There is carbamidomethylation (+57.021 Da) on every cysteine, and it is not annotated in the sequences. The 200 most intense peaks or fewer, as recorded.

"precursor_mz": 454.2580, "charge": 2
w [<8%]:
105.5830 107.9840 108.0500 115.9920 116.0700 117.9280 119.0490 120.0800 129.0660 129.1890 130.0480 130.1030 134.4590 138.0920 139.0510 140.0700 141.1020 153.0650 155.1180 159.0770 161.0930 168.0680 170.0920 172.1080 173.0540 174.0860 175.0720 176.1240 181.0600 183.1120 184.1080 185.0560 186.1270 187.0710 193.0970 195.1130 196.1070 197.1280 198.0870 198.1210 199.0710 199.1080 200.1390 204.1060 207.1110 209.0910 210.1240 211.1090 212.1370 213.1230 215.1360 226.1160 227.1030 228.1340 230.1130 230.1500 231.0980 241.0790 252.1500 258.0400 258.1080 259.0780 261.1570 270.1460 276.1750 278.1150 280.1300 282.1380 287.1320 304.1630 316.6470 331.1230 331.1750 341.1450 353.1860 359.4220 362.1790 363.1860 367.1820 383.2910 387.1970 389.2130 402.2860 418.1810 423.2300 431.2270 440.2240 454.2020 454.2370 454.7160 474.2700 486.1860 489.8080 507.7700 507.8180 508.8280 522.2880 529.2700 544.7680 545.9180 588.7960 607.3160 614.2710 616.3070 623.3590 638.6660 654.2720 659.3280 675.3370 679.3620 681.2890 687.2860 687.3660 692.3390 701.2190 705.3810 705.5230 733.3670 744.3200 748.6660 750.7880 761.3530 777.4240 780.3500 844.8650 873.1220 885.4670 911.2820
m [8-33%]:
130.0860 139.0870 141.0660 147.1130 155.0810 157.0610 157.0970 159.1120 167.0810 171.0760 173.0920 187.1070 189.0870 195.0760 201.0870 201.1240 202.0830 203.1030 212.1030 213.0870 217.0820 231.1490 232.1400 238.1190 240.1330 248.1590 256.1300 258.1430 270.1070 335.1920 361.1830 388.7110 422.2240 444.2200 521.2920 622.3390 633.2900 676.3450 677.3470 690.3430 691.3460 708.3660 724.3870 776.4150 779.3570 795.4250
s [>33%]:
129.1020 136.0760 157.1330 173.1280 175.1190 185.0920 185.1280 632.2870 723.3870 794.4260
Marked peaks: y1 +K (147.11), y2 +T (248.16), y3 +S (335.19), y4 +S (422.22), y5 +V (521.29), y6 +T (622.34), y7 +T (723.39), y8 +A (794.43), b2 +IA (185.13), y1-H2O (129.10), y1-NH3 (130.09), y2-H2O (230.15), y4-NH3++ (203.10), y7-H2O (705.38), y8-H2O (776.42), y8-H2O++ (388.71), a2 (157.13), y8-H2O++ isotope (389.21), y4 isotope (423.23), y7 isotope (724.39), y8-H2O isotope (777.42), y8 isotope (795.43)
Candidate: IATTVSSTK [very high, 99%]
Mods: none | Theoretical neutral mass: 906.5022 Da | Error: -0.8 ppm | Cleavages seen: 8 of 8 | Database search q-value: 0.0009 | Protein: Lysosome-associated membrane glycoprotein 5 (MGAL_10B004099, A0A8B6HCL9) | Residues: 119-127 | Organism: Mytilus galloprovincialis | Stretches of unproven order: none

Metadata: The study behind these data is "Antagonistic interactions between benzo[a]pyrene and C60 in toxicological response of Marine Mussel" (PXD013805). Organism(s): Mytilus galloprovincialis. Protein digestion was performed with trypsin. MS instrument: LTQ Orbitrap Velos.